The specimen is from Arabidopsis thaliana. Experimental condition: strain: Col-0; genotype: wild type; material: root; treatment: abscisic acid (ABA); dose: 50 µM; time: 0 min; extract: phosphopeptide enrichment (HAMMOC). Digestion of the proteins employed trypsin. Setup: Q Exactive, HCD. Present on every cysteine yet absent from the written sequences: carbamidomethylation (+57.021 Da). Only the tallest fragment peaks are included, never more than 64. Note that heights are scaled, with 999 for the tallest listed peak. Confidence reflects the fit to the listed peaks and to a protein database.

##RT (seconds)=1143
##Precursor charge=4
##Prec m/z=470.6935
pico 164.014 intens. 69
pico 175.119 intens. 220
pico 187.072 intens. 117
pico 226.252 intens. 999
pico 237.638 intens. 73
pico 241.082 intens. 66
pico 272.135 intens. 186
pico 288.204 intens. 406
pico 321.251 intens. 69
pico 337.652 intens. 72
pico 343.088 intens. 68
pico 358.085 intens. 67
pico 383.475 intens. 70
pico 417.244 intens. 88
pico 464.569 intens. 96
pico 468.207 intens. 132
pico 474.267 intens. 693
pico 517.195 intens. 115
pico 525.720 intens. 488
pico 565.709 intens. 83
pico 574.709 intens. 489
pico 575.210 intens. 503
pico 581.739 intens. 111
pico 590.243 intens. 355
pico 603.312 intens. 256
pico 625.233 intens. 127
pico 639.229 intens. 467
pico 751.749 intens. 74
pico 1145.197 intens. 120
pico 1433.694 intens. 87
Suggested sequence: RDHRAS[+79.9663]DDDEEGEIR (99%)
Mods: phosphorylation on S6
Molecular formula: C69H111N26O34P
Theoretical neutral mass: 1878.7494 Da
Error: -2.4 ppm
Neutral mass: 1878.745 Da
Assigned peaks: y1 = 175.119 | EG internal = 187.072 | y4++ = 237.638 | b2 = 272.135 | y2 = 288.204 | b9+++ = 383.475 | y3 = 417.244 | b8-H3PO4++ = 468.207 | y4 = 474.267 | b8++ = 517.195 | b9-H3PO4++ = 525.720 | b9-H2O++ = 565.709 | b9++ = 574.709 | b9++ iso1 = 575.210 | b10-H3PO4++ = 590.243 | y5 = 603.312 | b10++ = 639.229